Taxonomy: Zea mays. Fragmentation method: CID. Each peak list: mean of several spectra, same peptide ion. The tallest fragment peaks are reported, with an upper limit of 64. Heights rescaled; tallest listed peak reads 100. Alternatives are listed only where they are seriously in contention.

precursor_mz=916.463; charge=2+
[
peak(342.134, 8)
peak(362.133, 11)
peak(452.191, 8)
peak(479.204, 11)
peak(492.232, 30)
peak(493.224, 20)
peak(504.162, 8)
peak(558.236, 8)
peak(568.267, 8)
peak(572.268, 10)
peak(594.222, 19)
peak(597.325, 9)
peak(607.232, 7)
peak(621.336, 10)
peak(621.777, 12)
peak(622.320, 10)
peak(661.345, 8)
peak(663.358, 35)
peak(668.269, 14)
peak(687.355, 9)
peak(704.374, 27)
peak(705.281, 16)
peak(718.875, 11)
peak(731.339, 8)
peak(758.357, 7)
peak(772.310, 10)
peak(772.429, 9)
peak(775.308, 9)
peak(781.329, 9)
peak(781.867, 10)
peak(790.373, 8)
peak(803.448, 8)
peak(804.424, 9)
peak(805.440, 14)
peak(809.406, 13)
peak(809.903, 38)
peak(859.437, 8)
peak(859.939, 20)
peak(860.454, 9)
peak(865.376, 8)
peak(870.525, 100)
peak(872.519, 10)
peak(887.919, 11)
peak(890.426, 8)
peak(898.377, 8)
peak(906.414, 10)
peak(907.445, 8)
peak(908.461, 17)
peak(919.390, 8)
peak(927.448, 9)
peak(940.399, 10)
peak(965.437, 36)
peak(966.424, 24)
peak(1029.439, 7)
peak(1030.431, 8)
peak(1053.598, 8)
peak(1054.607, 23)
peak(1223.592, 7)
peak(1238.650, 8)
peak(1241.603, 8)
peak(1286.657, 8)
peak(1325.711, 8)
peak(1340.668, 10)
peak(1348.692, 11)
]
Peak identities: internal-VYES (479.204); y4 (492.232); b5 (594.222); y12²⁺ (663.358); y6-NH3 (687.355); y6 (704.374); y13-H2O²⁺ (718.875); y7 (803.448); y14²⁺ (809.406); b8-H2O (898.377); p-H2O²⁺ (907.445); b9 (1029.439); b9 13C (1030.431); y9 (1053.598); b11-H2O (1223.592); y11 (1238.650); b11 (1241.603); y12 (1325.711); b12 (1340.668)
Possible peptides: {"DVYESGQHLVLVTTDR": 0.99}
Mods: none
Theoretical neutral mass: 1830.9112 Da